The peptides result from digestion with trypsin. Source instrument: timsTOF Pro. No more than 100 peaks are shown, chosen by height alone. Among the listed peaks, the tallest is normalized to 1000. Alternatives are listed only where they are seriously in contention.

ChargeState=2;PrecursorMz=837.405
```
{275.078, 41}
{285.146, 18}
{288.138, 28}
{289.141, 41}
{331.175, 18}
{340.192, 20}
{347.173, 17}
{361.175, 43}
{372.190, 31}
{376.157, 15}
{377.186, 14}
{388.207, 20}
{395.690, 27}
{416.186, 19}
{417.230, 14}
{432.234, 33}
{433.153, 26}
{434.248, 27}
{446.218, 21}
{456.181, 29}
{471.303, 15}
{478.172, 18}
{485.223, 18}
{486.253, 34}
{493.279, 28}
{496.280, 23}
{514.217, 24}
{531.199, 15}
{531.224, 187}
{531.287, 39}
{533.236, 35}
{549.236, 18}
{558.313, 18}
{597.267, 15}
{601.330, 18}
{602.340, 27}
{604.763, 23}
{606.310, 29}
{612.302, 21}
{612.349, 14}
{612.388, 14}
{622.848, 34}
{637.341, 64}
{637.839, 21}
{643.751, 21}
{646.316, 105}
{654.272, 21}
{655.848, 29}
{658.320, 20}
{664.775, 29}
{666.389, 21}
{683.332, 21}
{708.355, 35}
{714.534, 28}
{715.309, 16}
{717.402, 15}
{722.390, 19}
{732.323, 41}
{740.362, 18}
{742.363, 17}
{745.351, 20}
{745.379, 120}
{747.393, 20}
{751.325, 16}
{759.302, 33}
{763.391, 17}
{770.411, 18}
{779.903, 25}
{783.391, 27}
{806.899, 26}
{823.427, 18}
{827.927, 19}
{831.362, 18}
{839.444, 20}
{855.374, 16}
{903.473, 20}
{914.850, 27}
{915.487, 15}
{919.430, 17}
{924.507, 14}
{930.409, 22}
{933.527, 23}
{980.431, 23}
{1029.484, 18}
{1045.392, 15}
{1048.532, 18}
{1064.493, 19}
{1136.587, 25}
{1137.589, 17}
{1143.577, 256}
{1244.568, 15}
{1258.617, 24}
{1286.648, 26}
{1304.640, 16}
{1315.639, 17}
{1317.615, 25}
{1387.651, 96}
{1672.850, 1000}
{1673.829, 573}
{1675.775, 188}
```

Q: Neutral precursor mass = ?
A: Evaluating 2 × (m/z − 1.00728) gives 1672.795 Da.

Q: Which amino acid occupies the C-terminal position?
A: Arginine, symbol R.

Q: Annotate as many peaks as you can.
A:
531.29  y(4)
646.32  y(5)
745.38  y(6)
915.49  y(8)
1143.58  y(10)
1258.62  y(11)
1315.64  y(12)
658.32  y(12) 2+
288.14  b(3)
531.22  b(6)
759.30  b(8)
1029.48  y(9)-NH3

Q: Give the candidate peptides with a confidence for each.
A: MGVAGDPMAVVDDQLR
Probability correct: 0.99

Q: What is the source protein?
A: Choline dehydrogenase (CCNA_02725, A0A0H3CBD0), residues 479 to 494.

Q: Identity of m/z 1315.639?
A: The ion observed at m/z 1315.639 is y(12). It represents the last 12 residues (GDPMAVVDDQLR), charge 1+.

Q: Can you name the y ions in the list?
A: y4, y5, y6, y8, y10, y11 and y12.